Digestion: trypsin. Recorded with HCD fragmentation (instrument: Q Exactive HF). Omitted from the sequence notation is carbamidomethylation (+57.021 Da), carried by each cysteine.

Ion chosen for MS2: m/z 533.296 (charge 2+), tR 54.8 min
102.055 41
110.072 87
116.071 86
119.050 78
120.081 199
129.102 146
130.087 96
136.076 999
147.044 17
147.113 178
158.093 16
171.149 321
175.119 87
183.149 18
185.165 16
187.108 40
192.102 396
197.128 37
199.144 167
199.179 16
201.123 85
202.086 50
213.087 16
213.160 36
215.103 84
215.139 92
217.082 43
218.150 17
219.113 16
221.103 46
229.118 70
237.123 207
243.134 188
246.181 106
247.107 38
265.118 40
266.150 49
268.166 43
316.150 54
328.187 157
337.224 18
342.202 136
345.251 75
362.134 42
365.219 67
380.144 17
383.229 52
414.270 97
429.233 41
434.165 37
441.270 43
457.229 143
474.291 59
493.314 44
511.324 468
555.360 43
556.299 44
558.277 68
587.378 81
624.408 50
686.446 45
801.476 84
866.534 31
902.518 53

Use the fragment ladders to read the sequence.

The precursor at m/z 533.296 with charge 2+ has a neutral mass of 1064.577 Da.

y ladder as read from the C-terminus, with water plus a proton (19.018) as the base:
y1 147.113: +128.095 = K
y2 246.181: +99.068 = V
y3 345.251: +99.070 = V
y4 474.291: +129.040 = E
y5 587.378: +113.087 = L/I
y6 686.446: +99.068 = V
y7 801.476: +115.030 = D
y8 902.518: +101.042 = T
The gap from the last y ion to the whole peptide (MH+) is 163.07, which corresponds to Y

Reading from the N-terminal end, the b series starts at a proton (1.007):
b2 265.118: +264.111 = possibly T + Y (order not shown)
b3 380.144: +115.026 = D

The peptide matched here is YTDVLEVVK; its mass is calculated as 1064.575 Da. Caveat: nothing in these steps tells L from I.

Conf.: 99%
Fragment matches:
147.113,y1 +K
246.181,y2 +V
345.251,y3 +V
474.291,y4 +E
587.378,y5 +L
686.446,y6 +V
801.476,y7 +D
902.518,y8 +T
265.118,b2 +YT
380.144,b3 +D
129.102,y1-H2O
130.087,y1-NH3
247.107,b2-H2O
362.134,b3-H2O
237.123,a2
316.150,internal TDV
342.202,internal VLE
429.233,internal TDVL
457.229,internal DVLE
102.055,imm E
136.076,imm Y
Probably mixed in: VVEIIPPAVK [z=2] - b2 199.144, b3 328.187, y4 414.270, b4 441.270, y5 511.324, y6 624.408, y8 866.534